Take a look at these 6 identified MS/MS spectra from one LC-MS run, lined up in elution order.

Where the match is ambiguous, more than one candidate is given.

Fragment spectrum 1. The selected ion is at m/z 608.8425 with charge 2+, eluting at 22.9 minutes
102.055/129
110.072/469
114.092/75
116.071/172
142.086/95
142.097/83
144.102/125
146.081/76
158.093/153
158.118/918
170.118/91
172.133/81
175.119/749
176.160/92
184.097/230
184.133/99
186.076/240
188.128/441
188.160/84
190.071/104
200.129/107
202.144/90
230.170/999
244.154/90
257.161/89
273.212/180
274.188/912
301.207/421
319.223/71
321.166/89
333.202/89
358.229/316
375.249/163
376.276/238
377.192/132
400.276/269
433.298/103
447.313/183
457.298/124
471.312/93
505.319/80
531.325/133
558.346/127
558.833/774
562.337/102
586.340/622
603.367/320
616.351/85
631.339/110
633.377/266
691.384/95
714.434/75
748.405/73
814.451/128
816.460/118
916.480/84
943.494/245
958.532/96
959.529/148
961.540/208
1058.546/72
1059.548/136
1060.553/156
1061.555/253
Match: (+229.16)-AVGEK(+100.02)EVR (highly likely)
Chemical formula: C49[13C]4H90N13[15N]O18
Calculated monoisotopic mass: 1215.6662 Da
Precursor mass error: +3.5 ppm
Intensity explained: 39%
Bonds covered: 7 of 7
Residues whose order the peaks leave open: none
Fragment annotation:
175.119  y1
274.188  y2
631.339  y4
916.480  y7
301.207  b1
400.276  b2
457.298  b3
586.340  b4
814.451  b5
943.494  b6
158.093  y1-17
257.161  y2-17
273.212  a1
558.346  a4
102.055  imm(E)
230.170  cleaved tag

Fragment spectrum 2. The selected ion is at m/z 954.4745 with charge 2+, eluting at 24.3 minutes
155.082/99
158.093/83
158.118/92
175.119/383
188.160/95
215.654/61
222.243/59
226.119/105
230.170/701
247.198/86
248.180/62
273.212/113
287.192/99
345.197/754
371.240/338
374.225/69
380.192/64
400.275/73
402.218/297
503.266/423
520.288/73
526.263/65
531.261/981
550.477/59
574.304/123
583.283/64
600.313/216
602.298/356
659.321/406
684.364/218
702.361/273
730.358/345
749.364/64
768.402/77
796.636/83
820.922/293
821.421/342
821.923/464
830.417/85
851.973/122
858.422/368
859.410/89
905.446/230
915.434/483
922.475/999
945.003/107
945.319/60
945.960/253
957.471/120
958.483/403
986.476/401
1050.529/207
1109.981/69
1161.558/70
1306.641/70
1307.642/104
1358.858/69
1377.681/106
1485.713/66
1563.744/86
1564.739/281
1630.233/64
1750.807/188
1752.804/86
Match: (+229.16)-DGEAGAQGAPGPAGPAGE(+14.02)R (highly likely)
Chemical formula: C76[13C]4H127N24[15N]O29
Calculated monoisotopic mass: 1906.9336 Da
Precursor mass error: +0.4 ppm
Intensity explained: 71%
Bonds covered: 12 of 18
Residues whose order the peaks leave open: P10-G11, P12-A13, G14-E18
Fragment annotation:
175.119  y1
600.313  y6
768.402  y8
922.475  y10
1050.529  y12
1306.641  y15
1377.681  y16
1563.744  y18
345.197  b1
402.218  b2
531.261  b3
602.298  b4
659.321  b5
730.358  b6
858.422  b7
915.434  b8
986.476  b9
158.093  y1-17
526.263  y5-17
583.283  y6-17
905.446  y10-17
1161.558  y13-17
374.225  a2
503.266  a3
574.304  a4
702.361  a6
830.417  a7
958.483  a9
945.960  prec-17^2+
155.082  int. PG
226.119  int. GAP
380.192  int. PGPAG
230.170  cleaved tag
1307.642  y15 M+1

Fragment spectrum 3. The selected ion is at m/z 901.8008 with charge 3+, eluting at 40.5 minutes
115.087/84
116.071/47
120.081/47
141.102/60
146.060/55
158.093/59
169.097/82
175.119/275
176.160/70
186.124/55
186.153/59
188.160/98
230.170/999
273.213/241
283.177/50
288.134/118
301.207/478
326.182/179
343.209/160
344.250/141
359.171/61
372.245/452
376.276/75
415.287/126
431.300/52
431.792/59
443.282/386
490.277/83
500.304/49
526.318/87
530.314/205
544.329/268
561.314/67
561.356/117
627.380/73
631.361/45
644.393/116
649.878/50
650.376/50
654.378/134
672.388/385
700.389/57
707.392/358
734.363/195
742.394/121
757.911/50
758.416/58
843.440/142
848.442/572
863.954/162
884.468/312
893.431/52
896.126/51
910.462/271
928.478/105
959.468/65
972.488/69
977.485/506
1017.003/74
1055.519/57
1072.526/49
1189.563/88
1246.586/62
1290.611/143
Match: (+229.16)-AAATQPDGK(+229.16)DTPDEPW(+3.99)AFPAR (highly likely)
Chemical formula: C114[13C]8H185N29[15N]2O38
Calculated monoisotopic mass: 2702.3706 Da
Precursor mass error: +3.7 ppm
Intensity explained: 86%
Bonds covered: 15 of 20
Residues whose order the peaks leave open: P6-D7, G8-K9, P12-D13, P15-W16, P19-A20
Fragment annotation:
175.119  y1
343.209  y3
490.277  y4
561.314  y5
848.442  y7
977.485  y8
1189.563  y10
1290.611  y11
910.462  y14^2+
301.207  b1
372.245  b2
443.282  b3
544.329  b4
672.388  b5
884.468  b7
649.878  b9^2+
707.392  b10^2+
757.911  b11^2+
863.954  b13^2+
928.478  b14^2+
158.093  y1-17
326.182  y3-17
734.363  y6-17
959.468  y8-18
526.318  b4-18
654.378  b5-18
273.213  a1
344.250  a2
415.287  a3
644.393  a5
896.126  prec-17^3+
141.102  int. PA-28
169.097  int. PA
288.134  int. PW(+3.99)
359.171  int. PW(+3.99)A
530.314  int. DGK(+229.16)
631.361  int. GK(+229.16)DT
742.394  int. PDGK(+229.16)D
843.440  int. PDGK(+229.16)DT
120.081  imm(F)
230.170  cleaved tag
650.376  b9^2+ M+1
758.416  b11^2+ M+1

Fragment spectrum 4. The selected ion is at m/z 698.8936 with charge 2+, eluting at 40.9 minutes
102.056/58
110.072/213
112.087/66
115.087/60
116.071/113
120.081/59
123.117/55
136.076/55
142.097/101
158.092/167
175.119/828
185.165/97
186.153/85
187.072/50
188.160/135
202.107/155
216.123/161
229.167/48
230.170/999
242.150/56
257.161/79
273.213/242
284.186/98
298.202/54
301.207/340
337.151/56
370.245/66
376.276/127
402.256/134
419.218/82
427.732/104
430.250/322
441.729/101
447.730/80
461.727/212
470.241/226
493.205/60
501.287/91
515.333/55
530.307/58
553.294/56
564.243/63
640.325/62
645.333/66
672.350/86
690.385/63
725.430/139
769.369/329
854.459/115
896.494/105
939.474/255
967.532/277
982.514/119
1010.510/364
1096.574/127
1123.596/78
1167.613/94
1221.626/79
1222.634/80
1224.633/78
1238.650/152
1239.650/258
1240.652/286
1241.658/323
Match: (+229.16)-AEAGD(-18.01)NLGALVR (highly likely)
Chemical formula: C57[13C]4H102N17[15N]O19
Calculated monoisotopic mass: 1395.7673 Da
Precursor mass error: +3.8 ppm
Intensity explained: 55%
Bonds covered: 9 of 11
Residues whose order the peaks leave open: G4-N6
Fragment annotation:
175.119  y1
515.333  y5
896.494  y9
967.532  y10
1096.574  y11
301.207  b1
430.250  b2
501.287  b3
769.369  b6
939.474  b8
1010.510  b9
1123.596  b10
158.092  y1-17
257.161  y2-17
370.245  y3-17
725.430  y7-17
273.213  a1
402.256  a2
982.514  a9
690.385  prec-17^2+
242.150  int. LGA
102.056  imm(E)
112.087  imm(R-17)
230.170  cleaved tag

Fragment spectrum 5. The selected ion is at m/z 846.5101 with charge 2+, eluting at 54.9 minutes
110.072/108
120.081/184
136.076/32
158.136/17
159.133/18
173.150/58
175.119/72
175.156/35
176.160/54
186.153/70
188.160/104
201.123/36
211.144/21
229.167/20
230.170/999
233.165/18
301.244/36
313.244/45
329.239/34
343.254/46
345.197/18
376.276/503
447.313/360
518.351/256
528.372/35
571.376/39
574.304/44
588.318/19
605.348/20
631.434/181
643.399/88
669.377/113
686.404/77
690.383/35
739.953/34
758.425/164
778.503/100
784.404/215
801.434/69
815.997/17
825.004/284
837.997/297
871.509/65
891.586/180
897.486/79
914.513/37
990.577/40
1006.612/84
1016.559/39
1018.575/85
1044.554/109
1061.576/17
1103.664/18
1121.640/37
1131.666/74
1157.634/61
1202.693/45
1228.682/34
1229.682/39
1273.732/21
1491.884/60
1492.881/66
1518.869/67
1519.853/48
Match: (+229.16)-LK(+100.02)DDLFLAAK(+229.16) (highly likely)
Chemical formula: C73[13C]8H132N14[15N]2O22
Calculated monoisotopic mass: 1690.9911 Da
Precursor mass error: +8.6 ppm
Intensity explained: 57%
Bonds covered: 9 of 9
Residues whose order the peaks leave open: none
Fragment annotation:
376.276  y1
447.313  y2
518.351  y3
631.434  y4
778.503  y5
891.586  y6
1006.612  y7
1121.640  y8
343.254  b1
914.513  b5
1061.576  b6
897.486  b5-17
1044.554  b6-17
1157.634  b7-17
1228.682  b8-17
837.997  prec-17^2+
120.081  imm(F)
230.170  cleaved tag
1229.682  b8-17 M+1

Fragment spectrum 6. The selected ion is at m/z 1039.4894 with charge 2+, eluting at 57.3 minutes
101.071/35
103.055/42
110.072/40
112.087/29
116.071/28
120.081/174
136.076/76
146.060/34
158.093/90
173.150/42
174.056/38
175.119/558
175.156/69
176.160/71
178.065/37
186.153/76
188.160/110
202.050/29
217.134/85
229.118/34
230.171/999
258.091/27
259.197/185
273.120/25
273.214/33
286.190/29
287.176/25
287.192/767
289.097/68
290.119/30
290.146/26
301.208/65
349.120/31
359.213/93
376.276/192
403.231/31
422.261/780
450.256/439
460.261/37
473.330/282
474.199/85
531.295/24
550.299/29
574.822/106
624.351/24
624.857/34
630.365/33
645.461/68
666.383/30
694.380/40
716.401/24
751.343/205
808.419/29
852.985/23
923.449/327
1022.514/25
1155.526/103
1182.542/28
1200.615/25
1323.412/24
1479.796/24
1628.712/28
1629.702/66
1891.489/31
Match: (+229.16)-GYPFNDVC(+57.02)QW(+31.99)FIDR (highly likely)
Chemical formula: C92[13C]4H133N22[15N]O27S
Calculated monoisotopic mass: 2076.9567 Da
Precursor mass error: +3.7 ppm
Intensity explained: 72%
Bonds covered: 11 of 13
Residues whose order the peaks leave open: P3-F4, Q9-W10
Fragment annotation:
175.119  y1
290.146  y2
403.231  y3
550.299  y4
1155.526  y8
1628.712  y12
287.192  b1
450.256  b2
694.380  b4
808.419  b5
923.449  b6
1022.514  b7
1182.542  b8
158.093  y1-17
273.120  y2-17
751.343  y5-17
259.197  a1
422.261  a2
666.383  a4
229.118  int. ID
289.097  int. C(+57.02)Q
474.199  int. PFND
101.071  imm(Q)
112.087  imm(R-17)
120.081  imm(F)
136.076  imm(Y)
230.171  cleaved tag

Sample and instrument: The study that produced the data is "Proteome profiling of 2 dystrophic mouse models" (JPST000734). Sample: Mus musculus. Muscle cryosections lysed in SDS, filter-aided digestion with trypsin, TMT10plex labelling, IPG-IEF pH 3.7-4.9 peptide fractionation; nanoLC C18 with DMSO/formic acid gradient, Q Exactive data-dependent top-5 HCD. Recorded for this sample: strain: C57BL/6 background; material: tibialis anterior muscle; health: mixed: healthy and Duchenne muscular dystrophy models; time: 80 weeks of age; multiplexed genotypes: wild type, mdx, mdx52 (3 mice each); fraction: IEF fraction 33. The protein sample was treated with trypsin for digestion. MS/MS on Q Exactive, fragmentation by HCD.